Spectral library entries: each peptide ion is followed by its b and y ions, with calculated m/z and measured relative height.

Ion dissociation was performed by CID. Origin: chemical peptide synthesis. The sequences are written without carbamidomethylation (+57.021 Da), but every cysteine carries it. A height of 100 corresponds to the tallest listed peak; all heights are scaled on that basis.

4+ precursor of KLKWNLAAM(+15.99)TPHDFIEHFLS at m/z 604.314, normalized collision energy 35
186.125 1 b4 3+
219.134 7 y2
224.139 1 b5 3+
242.186 7 b2
252.134 1 y4 2+
278.684 1 b4 2+
285.513 3 b7 3+
309.192 1 b8 3+
316.656 1 y5 2+
335.705 2 b5 2+
358.204 3 b9 3+
366.202 7 y3
370.281 6 b3
373.198 2 y6 2+
382.186 1 y9 3+
392.247 13 b6 2+
414.536 11 y10 3+
424.237 3 b11 3+
427.766 14 b7 2+
446.732 4 y7 2+
448.219 2 y11 3+
463.285 4 b8 2+
469.924 7 b12 3+
497.231 8 y12 3+
503.261 11 y4
520.910 4 y13 3+
544.589 6 y14 3+
556.361 7 b4
572.775 5 y9 2+
582.284 10 y15 3+
587.326 22 b10 2+
594.984 3 b15 3+
620.298 5 y16 3+
621.301 7 y10 2+
632.304 28 y5
670.404 8 b5
671.825 29 y11 2+
682.324 4 y17 3+
683.684 7 b17 3+
704.382 9 b12 2+
732.707 63 b18 3+
745.343 19 y12 2+
745.388 19 y6
762.717 100 y19 3+
770.401 16 b19 3+
780.861 81 y13 2+
783.488 9 b6
816.380 96 y14 2+
835.430 6 b14 2+
854.525 20 b7
872.922 13 y15 2+
891.972 6 b15 2+
892.456 13 y7
925.562 2 b8
929.943 3 y16 2+
956.493 53 b16 2+
1007.483 4 y8
1022.983 2 y17 2+
1025.022 6 b17 2+
1072.597 1 b9
1087.030 1 y18 2+
1098.557 1 b18 2+
1143.572 1 y19 2+
1144.542 1 y9
1173.645 1 b10
1241.595 2 y10
1342.643 1 y11
1407.757 1 b12

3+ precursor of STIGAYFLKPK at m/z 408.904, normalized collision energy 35
147.113 1 y1
189.087 9 b2
243.176 1 y4 2+
244.166 1 y2
302.171 1 b3
316.710 1 y5 2+
359.193 1 b4
372.261 1 y3
398.242 1 y6 2+
430.230 1 b5
433.760 1 y7 2+
462.271 38 y8 2+
485.345 2 y4
491.274 1 b9 2+
518.813 100 y9 2+
569.337 3 y10 2+
593.293 1 b6
632.413 1 y5
740.361 1 b7
795.476 1 y6
923.535 1 y8
981.540 1 b9

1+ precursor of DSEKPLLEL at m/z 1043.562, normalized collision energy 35
332.109 1 b3
374.229 3 y3
460.204 5 b4
487.313 1 y4
557.257 5 b5
584.365 94 y5
670.341 17 b6
712.460 24 y6
783.425 77 b7
841.503 7 y7
912.467 100 b8
928.535 52 y8

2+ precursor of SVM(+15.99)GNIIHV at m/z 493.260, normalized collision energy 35
187.108 11 b2
241.160 1 y4 2+
255.145 7 y2
298.182 1 y5 2+
334.143 9 b3
368.229 14 y3
391.165 5 b4
400.210 100 y7 2+
434.721 14 b8 2+
449.744 5 y8 2+
481.313 6 y4
505.208 1 b5
595.356 3 y5
618.292 3 b6
652.378 36 y6
731.376 2 b7
799.413 46 y7
868.435 1 b8
898.482 1 y8

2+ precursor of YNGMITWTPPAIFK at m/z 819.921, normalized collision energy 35
278.114 1 b2
294.181 11 y2
335.135 7 b3
387.231 1 y7 2+
407.265 4 y3
466.175 6 b4
478.302 1 y4
480.271 2 y8 2+
530.795 1 y9 2+
579.260 16 b5
587.337 1 y10 2+
672.408 100 y6
680.307 7 b6
681.368 6 y12 2+
773.456 63 y7
866.387 15 b7
959.535 31 y8
967.434 17 b8
1060.583 62 y9
1064.487 3 b9
1161.540 1 b10
1173.667 24 y10
1232.577 5 b11
1304.707 1 y11
1345.661 11 b12
1361.729 4 y12
1475.771 3 y13
1492.729 9 b13

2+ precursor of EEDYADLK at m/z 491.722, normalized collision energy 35
147.113 3 y1
259.092 1 b2
260.197 27 y2
305.166 1 y5 2+
362.679 4 y6 2+
374.119 1 b3
375.224 57 y3
427.201 1 y7 2+
446.261 100 y4
537.183 1 b4
608.220 1 b5
609.324 15 y5
723.247 7 b6
724.351 21 y6
836.331 1 b7
853.394 1 y7

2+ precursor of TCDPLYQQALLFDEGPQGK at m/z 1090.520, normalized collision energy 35
332.193 1 y3
377.113 5 b3
429.246 7 y4
474.165 2 b4
486.267 22 y5
552.290 1 y10 2+
587.249 11 b5
615.310 24 y6
715.867 1 y13 2+
730.337 63 y7
750.313 37 b6
797.399 4 y14 2+
853.941 1 y15 2+
877.405 100 y8
878.371 70 b7
902.467 89 y16 2+
959.981 19 y17 2+
990.489 93 y9
1006.430 25 b8
1077.467 26 b9
1103.573 41 y10
1174.610 52 y11
1190.551 41 b10
1302.669 35 y12
1303.635 62 b11
1430.727 49 y13
1450.703 23 b12
1565.730 9 b13
1593.791 23 y14
1694.773 10 b14
1706.875 2 y15
1751.795 3 b15
1803.928 9 y16
1848.847 1 b16
1918.954 3 y17
1976.906 4 b17

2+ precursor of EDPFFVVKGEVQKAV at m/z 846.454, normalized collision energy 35
245.077 1 b2
317.218 2 y3
342.130 1 b3
445.277 3 y4
481.753 1 b8 2+
489.198 2 b4
510.263 1 b9 2+
544.345 2 y5
602.358 3 y11 2+
624.319 3 b11 2+
636.266 7 b5
673.388 5 y6
675.893 1 y12 2+
688.348 2 b12 2+
724.419 100 y13 2+
730.409 34 y7
735.335 11 b6
752.396 7 b13 2+
781.932 2 y14 2+
787.914 33 b14 2+
834.403 8 b7
858.504 5 y8
957.573 10 y9
962.498 1 b8
1019.520 2 b9
1056.641 5 y10
1148.562 5 b10
1203.710 2 y11
1247.631 3 b11
1350.778 2 y12
1375.689 6 b12
1447.831 2 y13

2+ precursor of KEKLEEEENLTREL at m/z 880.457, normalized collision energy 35
258.145 3 b2
261.145 1 y2
386.240 10 b3
417.246 15 y3
499.324 8 b4
502.256 1 y8 2+
508.251 1 b8 2+
518.293 27 y4
565.272 2 b9 2+
621.814 4 b10 2+
628.366 16 b5
631.299 17 y10 2+
631.377 17 y5
672.338 2 b11 2+
745.420 49 y6
750.389 81 b12 2+
751.888 100 y12 2+
757.409 22 b6
814.910 93 b13 2+
816.410 60 y13 2+
874.463 8 y7
886.452 7 b7
1003.505 57 y8
1015.494 23 b8
1129.537 9 b9
1132.548 71 y9
1242.621 21 b10
1261.591 85 y10
1343.669 9 b11
1374.675 61 y11
1499.770 1 b12
1502.770 18 y12
1628.813 1 b13
1631.812 7 y13

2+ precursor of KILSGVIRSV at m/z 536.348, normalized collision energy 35
205.118 1 y2
242.186 9 b2
287.190 1 y5 2+
355.270 11 b3
356.242 1 b7 2+
361.219 7 y3
415.758 1 y8 2+
434.292 9 b8 2+
442.302 9 b4
472.300 1 y9 2+
474.303 13 y4
477.808 15 b9 2+
499.324 2 b5
573.372 7 y5
598.392 6 b6
630.393 28 y6
711.476 4 b7
717.425 59 y7
830.509 100 y8
867.577 1 b8
943.594 39 y9
954.609 1 b9

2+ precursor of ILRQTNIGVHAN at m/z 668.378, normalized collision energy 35
204.098 1 y2
227.175 1 b2
341.157 17 y3
383.277 3 b3
413.214 1 y8 2+
420.259 1 b7 2+
440.225 4 y4
477.244 1 y9 2+
497.247 14 y5
498.303 5 b9 2+
511.335 2 b4
555.294 15 y10 2+
566.833 100 b10 2+
602.352 94 b11 2+
610.331 30 y6
612.383 7 b5
724.374 5 y7
726.426 37 b6
825.421 2 y8
839.510 21 b7
896.531 8 b8
953.480 2 y9
995.600 76 b9
1109.581 2 y10
1132.659 3 b10
1203.696 2 b11
1222.665 1 y11